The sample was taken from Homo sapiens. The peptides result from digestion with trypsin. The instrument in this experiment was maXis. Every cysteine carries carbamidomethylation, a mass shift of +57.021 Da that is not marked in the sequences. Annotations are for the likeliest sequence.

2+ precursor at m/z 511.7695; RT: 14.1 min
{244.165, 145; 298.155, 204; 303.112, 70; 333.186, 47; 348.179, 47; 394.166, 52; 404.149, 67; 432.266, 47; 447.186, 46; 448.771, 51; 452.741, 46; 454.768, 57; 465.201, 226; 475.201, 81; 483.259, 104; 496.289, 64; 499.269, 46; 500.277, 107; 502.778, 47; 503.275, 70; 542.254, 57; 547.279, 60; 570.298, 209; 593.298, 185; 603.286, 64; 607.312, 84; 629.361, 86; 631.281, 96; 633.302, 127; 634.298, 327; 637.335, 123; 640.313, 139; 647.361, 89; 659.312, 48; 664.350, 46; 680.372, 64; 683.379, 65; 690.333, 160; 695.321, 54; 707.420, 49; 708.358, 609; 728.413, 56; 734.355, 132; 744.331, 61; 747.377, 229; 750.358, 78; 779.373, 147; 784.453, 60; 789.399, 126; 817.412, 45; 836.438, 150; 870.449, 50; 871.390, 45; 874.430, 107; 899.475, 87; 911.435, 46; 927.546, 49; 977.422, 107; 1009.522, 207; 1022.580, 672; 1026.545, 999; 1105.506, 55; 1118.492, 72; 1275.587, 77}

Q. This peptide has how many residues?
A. Residue count: 8.

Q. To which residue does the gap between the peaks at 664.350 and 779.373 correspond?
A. The distance between the peaks is 115.023, which fits the residue mass of aspartate (D), 115.027.

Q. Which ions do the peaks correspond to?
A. 244.165 [y2 +PK], 607.312 [y5 +TFD], 708.358 [y6 +T], 836.438 [y7 +K], 664.350 [b5], 779.373 [b6 +D], 690.333 [y6-H2O], 298.155 [b2-NH3], 499.269 [b4-H2O]

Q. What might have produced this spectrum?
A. WKTTFDPK
Confidence: firm, 99%

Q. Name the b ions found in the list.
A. b5 and b6.

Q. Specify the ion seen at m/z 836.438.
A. The signal at m/z 836.438 is annotated y7: the last 7 residues (KTTFDPK), charge 1+.